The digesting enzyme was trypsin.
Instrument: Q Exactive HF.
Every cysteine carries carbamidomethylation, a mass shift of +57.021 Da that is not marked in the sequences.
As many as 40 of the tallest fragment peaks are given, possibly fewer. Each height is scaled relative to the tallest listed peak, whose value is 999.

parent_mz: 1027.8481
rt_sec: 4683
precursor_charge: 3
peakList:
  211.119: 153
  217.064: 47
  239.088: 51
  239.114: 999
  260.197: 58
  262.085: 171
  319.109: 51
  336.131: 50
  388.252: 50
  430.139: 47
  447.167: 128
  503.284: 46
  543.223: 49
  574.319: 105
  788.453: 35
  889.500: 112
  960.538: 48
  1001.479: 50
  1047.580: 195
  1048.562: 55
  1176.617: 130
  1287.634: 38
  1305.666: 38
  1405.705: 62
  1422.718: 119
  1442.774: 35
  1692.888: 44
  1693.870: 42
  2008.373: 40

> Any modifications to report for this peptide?
Yes, the following: oxidation on M1.

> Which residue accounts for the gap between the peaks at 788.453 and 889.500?
The residue mass of threonine (T) is 101.048, which matches the gap of 101.047.

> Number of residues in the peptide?
Length: 29 residues.

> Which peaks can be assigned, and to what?
y2 +LK	260.197
y3 +Q	388.252
y4 +D	503.284
y5 +A	574.319
y7 +TL	788.453
y8 +T	889.500
y9 +A	960.538
y10 +S	1047.580
y11 +E	1176.617
y13 +TQ	1405.705
b2 +M(ox)N	262.085
b3 +G	319.109
b4 +Q	447.167
b9	1001.479
y12-17	1287.634
b4-17	430.139
b5-17	543.223

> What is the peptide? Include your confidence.
M(ox)NGQILDGRPSISGSFTQESATTLADQLK
How sure: very high

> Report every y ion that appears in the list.
y2, y3, y4, y5, y7, y8, y9, y10, y11 and y13.